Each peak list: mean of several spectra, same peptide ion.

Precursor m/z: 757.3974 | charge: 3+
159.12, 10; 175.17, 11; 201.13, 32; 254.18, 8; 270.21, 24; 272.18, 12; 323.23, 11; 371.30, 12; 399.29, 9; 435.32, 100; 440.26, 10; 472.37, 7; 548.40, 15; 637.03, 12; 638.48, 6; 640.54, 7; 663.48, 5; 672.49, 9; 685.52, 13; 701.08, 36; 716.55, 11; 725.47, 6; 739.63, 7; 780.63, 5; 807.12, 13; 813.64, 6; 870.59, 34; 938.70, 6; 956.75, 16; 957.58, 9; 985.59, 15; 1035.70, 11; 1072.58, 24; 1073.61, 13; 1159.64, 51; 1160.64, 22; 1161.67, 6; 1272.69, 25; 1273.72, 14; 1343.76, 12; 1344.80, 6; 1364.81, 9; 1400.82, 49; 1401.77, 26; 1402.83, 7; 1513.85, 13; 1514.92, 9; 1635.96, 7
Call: SLSALADVIGALSSDGQHIPYR
P(correct): 99%
Mods: none; Theoretical neutral mass: 2269.1703 Da; Share of listed intensity explained: 78%
What each peak is: {"435.32": "y3", "1159.64": "y10", "1400.82": "y13 or b15", "701.08": "y13^2 or b15^2", "870.59": "y7 or b9", "201.13": "b2", "1272.69": "y11", "270.21": "b3-18", "1072.58": "y9", "1160.64": "y10 M+1", "956.75": "y18^2", "985.59": "y8", "548.40": "y4", "1273.72": "y11 M+1", "685.52": "y5", "807.12": "y15^2", "1073.61": "y9 M+1", "1513.85": "y14", "1343.76": "y12", "637.03": "y11^2", "175.17": "y1", "1035.70": "y20^2", "672.49": "y12^2", "1514.92": "y14 M+1", "472.37": "b5", "640.54": "b7-18", "638.48": "y18^3", "1344.80": "y12 M+1", "813.64": "y6", "663.48": "y12-18^2"}

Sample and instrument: Organism(s): Zea mays. Note that fragmentation was by HCD. Fragments were measured at unit resolution, so match them within 0.5 m/z.